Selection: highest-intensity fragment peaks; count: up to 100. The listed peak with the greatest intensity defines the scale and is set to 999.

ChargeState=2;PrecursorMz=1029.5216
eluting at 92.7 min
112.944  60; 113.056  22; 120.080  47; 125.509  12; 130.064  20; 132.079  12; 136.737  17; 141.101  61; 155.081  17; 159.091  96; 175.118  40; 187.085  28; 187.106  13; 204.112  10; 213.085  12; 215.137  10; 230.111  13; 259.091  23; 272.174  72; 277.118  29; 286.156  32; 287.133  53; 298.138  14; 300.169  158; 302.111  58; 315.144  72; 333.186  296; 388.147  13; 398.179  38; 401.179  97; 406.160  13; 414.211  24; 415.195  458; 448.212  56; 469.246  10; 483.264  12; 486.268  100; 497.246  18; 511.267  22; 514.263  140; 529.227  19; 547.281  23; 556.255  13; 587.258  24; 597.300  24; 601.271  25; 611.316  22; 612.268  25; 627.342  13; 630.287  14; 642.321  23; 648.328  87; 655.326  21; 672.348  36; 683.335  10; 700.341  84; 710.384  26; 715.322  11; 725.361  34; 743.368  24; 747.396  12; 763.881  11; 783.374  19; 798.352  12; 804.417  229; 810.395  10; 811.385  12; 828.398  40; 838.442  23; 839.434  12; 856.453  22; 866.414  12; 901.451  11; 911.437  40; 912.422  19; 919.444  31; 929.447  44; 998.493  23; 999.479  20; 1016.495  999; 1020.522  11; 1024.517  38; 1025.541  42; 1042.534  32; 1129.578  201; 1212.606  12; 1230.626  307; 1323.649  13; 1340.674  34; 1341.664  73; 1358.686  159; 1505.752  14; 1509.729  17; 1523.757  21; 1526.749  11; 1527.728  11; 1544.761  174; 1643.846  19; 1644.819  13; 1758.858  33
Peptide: LWDVWQTLPDGVTVDGTR
Probability correct: 0.99
Close rivals: none found
PTMs: none | Chemical formula: C93H140N24O29 | Monoisotopic mass: 2057.0218 Da | Bonds covered: 15 of 17 | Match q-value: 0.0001 | Neutral mass: 2057.029 Da | Stretches of unproven order: L1-W2, G16-T17
Interpreted peaks:
- 159.091: imm(W)
- 175.118: y1
- 213.085: PD internal
- 215.137: TL internal
- 230.111: QT internal
- 272.174: a2
- 286.156: VW internal
- 300.169: b2
- 302.111: WD internal
- 315.144: WQ internal
- 333.186: y3
- 401.179: WDV internal
- 414.211: VWQ internal
- 415.195: b3
- 448.212: y4
- 486.268: a4
- 514.263: b4
- 547.281: y5
- 587.258: WDVW internal
- 648.328: y6
- 672.348: a5
- 700.341: b5
- 747.396: y7
- 763.881: y14-H2O^2+
- 804.417: y8
- 810.395: b6-H2O
- 828.398: b6
- 901.451: a7
- 911.437: b7-H2O
- 912.422: b7-NH3
- 919.444: y9
- 929.447: b7
- 998.493: y10-H2O
- 1016.495: y10
- 1024.517: b8-H2O
- 1042.534: b8
- 1129.578: y11
- 1212.606: y12-H2O
- 1230.626: y12
- 1340.674: y13-H2O
- 1341.664: y13-NH3
- 1358.686: y13
- 1526.749: y14-H2O
- 1527.728: y14-NH3
- 1544.761: y14
- 1758.858: y16

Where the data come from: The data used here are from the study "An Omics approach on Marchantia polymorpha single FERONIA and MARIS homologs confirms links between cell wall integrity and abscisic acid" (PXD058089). Origin (species): Marchantia polymorpha. Recorded for this sample: run type: fraction series; material: thallus with rhizoids; pooled conditions: Tak-1, Tak-2, Mpfer-1, Mpmri-1; extract: strong cation exchange fractionation; fraction: SCX fraction 7. The protease used was trypsin. Instrument: Q Exactive Plus, HCD.